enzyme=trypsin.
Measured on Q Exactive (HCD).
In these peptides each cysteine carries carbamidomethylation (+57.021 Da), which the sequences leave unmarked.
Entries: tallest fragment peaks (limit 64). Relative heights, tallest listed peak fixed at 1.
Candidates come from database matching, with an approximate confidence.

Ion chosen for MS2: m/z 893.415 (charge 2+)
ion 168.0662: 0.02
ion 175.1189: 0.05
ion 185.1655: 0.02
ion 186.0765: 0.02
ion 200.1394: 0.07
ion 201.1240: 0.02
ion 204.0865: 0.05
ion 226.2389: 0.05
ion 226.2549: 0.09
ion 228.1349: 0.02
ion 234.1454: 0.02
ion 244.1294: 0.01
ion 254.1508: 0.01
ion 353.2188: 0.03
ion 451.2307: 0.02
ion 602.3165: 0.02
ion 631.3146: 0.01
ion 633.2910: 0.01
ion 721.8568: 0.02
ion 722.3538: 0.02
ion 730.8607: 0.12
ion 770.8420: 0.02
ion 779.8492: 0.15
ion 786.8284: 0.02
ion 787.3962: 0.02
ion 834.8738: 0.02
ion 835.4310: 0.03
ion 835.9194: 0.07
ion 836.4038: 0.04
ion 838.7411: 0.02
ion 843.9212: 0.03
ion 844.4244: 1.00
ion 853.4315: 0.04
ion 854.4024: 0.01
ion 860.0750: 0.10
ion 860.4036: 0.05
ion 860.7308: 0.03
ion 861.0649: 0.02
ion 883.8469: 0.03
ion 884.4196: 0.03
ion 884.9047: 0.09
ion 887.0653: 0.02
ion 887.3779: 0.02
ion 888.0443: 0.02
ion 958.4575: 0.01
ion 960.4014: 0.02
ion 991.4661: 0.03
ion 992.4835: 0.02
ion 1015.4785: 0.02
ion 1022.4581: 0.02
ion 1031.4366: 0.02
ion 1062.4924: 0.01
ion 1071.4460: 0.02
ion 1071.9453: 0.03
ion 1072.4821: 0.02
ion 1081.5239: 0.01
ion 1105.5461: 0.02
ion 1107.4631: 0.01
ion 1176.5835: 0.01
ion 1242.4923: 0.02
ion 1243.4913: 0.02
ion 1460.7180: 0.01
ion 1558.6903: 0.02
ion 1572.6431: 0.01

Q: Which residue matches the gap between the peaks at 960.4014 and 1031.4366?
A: The residue mass of alanine (A) is 71.0371, which matches the gap of 71.0352.

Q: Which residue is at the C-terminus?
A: Arginine, symbol R.

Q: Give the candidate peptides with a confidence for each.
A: NLPTSIEAGERS(ph)FER
Probability: 95%
Other candidates: n/a

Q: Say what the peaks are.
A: 844.4244 (prec-H3PO4++); 779.8492 (y13++); 730.8607 (y13-H3PO4++); 884.9047 (prec-NH3++); 200.1394 (a2); 175.1189 (y1); 836.4038 (y14++); 884.4196 (prec-H2O++); 1558.6903 (y13); 228.1349 (b2); 451.2307 (y3); 1031.4366 (y8); 787.3962 (y14-H3PO4++); 201.1240 (int SI); 960.4014 (y7); 770.8420 (y13-H2O++); 1062.4924 (y9-H3PO4); 1460.7180 (y13-H3PO4)

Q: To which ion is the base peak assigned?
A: m/z 844.4244, ion prec-H3PO4++, the whole peptide after loss of phosphoric acid.